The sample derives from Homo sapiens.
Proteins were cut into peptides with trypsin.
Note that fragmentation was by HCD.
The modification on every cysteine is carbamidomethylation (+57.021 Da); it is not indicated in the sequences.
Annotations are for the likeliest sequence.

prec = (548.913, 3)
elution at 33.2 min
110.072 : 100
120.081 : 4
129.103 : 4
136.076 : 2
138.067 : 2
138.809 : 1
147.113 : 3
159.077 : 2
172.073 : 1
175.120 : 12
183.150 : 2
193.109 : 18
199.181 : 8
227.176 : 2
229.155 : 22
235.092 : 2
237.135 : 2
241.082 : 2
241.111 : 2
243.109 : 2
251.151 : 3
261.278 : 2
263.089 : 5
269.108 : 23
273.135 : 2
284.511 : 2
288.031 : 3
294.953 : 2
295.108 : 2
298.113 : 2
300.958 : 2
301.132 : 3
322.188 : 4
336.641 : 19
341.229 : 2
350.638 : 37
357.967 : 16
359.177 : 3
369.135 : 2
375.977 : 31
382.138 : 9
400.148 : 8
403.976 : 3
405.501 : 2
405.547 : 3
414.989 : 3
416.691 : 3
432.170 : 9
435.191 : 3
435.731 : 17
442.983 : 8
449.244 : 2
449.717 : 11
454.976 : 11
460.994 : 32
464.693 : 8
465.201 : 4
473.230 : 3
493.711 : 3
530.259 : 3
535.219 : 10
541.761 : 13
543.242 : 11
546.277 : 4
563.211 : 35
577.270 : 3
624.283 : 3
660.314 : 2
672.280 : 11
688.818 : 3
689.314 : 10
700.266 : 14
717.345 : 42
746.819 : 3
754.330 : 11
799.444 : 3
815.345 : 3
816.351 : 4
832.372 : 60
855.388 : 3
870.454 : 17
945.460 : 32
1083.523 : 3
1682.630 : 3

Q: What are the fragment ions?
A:
175.120 y1
322.188 y2
546.277 y4
660.314 y5
717.345 y6
359.177 y6^2+
832.372 y7
416.691 y7^2+
945.460 y8
473.230 y8^2+
541.761 y9^2+
688.818 y11^2+
754.330 y12^2+
269.108 b2
400.148 b3
563.211 b4
700.266 b5
350.638 b5^2+
464.693 b7^2+
815.345 y7-NH3
382.138 b3-H2O
241.111 a2
535.219 a4
672.280 a5
543.242 parent-NH3^3+
172.073 int. GN
235.092 int. MM-CO
251.151 int. HL
263.089 int. MM
273.135 int. YH-CO
301.132 int. YH
432.170 int. MYH
110.072 imm H
120.081 imm F
136.076 imm Y
816.351 y7-NH3 isotope

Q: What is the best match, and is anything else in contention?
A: HMMYHLDGNSHFR [99%]

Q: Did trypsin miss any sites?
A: Zero missed sites.

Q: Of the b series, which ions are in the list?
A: b2, b3, b4, b5 and b7.

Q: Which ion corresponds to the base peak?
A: The m/z 110.072 peak is imm H, meaning the immonium ion of histidine.

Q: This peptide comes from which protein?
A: Zinc finger protein 644 (ZNF644, Q9H582), residues 428 to 440.